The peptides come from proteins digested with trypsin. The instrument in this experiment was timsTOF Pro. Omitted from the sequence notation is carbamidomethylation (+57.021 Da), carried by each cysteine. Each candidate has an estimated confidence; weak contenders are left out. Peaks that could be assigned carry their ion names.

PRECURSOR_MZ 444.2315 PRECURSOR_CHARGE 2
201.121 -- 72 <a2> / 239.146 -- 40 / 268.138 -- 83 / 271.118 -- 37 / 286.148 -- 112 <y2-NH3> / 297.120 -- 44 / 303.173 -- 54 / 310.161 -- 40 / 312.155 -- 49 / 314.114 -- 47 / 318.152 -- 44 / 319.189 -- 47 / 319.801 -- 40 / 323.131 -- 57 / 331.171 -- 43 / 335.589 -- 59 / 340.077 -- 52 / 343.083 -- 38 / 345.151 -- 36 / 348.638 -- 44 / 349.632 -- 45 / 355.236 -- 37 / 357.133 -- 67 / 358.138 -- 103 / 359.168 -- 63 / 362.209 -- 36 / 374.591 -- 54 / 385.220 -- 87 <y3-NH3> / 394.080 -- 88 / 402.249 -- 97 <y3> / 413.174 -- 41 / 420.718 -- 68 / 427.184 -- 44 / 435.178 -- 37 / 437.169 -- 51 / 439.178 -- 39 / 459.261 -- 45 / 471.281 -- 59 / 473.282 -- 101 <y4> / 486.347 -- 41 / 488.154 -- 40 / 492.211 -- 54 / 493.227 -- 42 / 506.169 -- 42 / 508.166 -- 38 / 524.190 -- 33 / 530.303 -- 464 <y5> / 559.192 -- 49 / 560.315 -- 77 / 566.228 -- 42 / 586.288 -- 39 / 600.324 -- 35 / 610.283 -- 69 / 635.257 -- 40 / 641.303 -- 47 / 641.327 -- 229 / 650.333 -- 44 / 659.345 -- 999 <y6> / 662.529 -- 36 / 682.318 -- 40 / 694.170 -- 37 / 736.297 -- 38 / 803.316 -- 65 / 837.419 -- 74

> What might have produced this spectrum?
DIEGAVQR - confident, 99%